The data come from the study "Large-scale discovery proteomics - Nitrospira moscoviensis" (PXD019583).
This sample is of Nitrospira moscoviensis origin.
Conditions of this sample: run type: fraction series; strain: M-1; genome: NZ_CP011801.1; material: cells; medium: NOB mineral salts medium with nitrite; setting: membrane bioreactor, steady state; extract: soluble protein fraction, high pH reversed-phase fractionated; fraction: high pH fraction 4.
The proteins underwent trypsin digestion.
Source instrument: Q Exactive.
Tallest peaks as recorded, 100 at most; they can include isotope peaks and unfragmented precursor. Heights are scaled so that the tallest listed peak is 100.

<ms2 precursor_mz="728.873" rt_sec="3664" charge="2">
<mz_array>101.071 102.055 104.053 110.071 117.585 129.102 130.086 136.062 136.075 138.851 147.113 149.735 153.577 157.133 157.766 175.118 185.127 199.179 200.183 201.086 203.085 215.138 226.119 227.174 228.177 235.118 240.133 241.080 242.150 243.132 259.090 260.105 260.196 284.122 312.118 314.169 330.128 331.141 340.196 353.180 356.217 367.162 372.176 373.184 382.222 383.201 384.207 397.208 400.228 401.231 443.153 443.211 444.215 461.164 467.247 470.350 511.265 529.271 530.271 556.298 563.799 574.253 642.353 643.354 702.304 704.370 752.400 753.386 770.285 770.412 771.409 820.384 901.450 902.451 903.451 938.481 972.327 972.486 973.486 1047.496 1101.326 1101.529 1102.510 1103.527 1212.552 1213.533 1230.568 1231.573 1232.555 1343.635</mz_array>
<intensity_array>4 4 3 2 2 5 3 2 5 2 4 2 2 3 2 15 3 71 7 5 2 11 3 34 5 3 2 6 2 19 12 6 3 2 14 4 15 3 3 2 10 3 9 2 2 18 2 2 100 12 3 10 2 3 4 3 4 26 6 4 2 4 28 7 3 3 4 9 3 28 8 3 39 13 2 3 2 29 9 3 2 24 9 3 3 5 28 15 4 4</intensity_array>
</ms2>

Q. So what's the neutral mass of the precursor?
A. First m/z − 1.00728, then × 2: 1455.731 Da.

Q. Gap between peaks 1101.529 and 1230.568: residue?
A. A difference of 129.039 is observed; it matches glutamate (E), residue mass 129.043.

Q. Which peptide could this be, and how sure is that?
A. ILEEAMQLEPGAR
Confidence: 99%

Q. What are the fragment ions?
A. {"175.118": "y1 +R", "400.228": "y4 +PGA", "529.271": "y5 +E", "642.353": "y6 +L", "770.412": "y7 +Q", "901.450": "y8 +M", "972.486": "y9 +A", "1101.529": "y10 +E", "1230.568": "y11 +E", "227.174": "b2 +IL", "356.217": "b3 +E", "556.298": "b5 +EA", "383.201": "y4-NH3", "752.400": "y7-H2O", "753.386": "y7-NH3", "1212.552": "y11-H2O", "467.247": "b4-H2O", "199.179": "a2", "201.086": "internal EA", "203.085": "internal AM", "215.138": "internal LE-CO", "226.119": "internal PGA", "241.080": "internal EE-H2O", "242.150": "internal QL", "243.132": "internal LE", "259.090": "internal EE", "260.105": "internal MQ", "284.122": "internal EPG", "312.118": "internal EEA-H2O", "330.128": "internal EEA", "331.141": "internal AMQ", "372.176": "internal LEE", "397.208": "internal LEPG", "443.211": "internal LEEA", "461.164": "internal EEAM", "101.071": "immonium Q", "102.055": "immonium E", "104.053": "immonium M", "200.183": "a2 13C", "228.177": "b2 13C", "384.207": "y4-NH3 13C", "401.231": "y4 13C", "444.215": "internal LEEA 13C", "530.271": "y5 13C", "643.354": "y6 13C", "771.409": "y7 13C", "902.451": "y8 13C", "903.451": "y8 13C2", "973.486": "y9 13C", "1231.573": "y11 13C"}